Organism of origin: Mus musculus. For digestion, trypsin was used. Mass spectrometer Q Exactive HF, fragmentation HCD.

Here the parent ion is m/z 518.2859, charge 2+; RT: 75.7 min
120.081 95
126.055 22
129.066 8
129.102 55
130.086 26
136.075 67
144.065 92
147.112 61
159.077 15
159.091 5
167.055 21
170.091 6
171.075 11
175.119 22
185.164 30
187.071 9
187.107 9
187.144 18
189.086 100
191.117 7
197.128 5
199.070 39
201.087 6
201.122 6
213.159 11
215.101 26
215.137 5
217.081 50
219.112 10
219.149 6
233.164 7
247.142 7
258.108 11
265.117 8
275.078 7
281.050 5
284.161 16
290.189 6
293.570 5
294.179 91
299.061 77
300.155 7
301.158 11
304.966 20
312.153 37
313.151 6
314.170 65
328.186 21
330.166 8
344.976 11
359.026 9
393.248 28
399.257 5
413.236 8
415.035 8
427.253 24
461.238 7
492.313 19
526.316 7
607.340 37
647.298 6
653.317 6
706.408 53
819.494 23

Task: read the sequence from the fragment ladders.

The precursor ion at m/z 518.2859 carries charge 2+, so its neutral mass is 1034.557 Da.

Stepping through the y ions from the C-terminus, beginning from water plus a proton (19.018):
y1 147.112: +128.094 = K
y2 294.179: +147.067 = F
y3 393.248: +99.069 = V
y4 492.313: +99.065 = V
y5 607.340: +115.027 = D
y6 706.408: +99.068 = V
y7 819.494: +113.086 = L/I
From the final y ion to the full peptide (MH+): 216.07 = a mass that would fit D + T, or E + S

Starting from a proton (1.007), the b series reads from the N-terminus:
b2 217.081: +216.074 = a mass that would fit D + T, or E + S
b3 330.166: +113.085 = L/I

Putting the steps together: <gap 216.074>LVDVVFK. This is not a full sequence. Read L as L or I.

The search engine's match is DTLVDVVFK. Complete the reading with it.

- DT: calculated 216.075, observed 216.074
Calculated mass 1034.565 Da; observed 1034.557 Da.

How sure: confident
Marked peaks: 120.081 = imm(F); 129.102 = y1-18; 130.086 = y1-17; 147.112 = y1; 185.164 = int LV-28; 187.107 = int VD-28; 187.144 = int TL-28; 189.086 = a2; 197.128 = int TL-18; 199.070 = b2-18; 213.159 = int LV; 215.101 = int VD; 215.137 = int TL; 217.081 = b2; 219.149 = int VF-28; 247.142 = int VF; 294.179 = y2; 312.153 = b3-18; 314.170 = int VDV; 328.186 = int LVD; 330.166 = b3; 393.248 = y3; 413.236 = int VDVV; 427.253 = int LVDV; 461.238 = int DVVF; 492.313 = y4; 607.340 = y5; 706.408 = y6; 819.494 = y7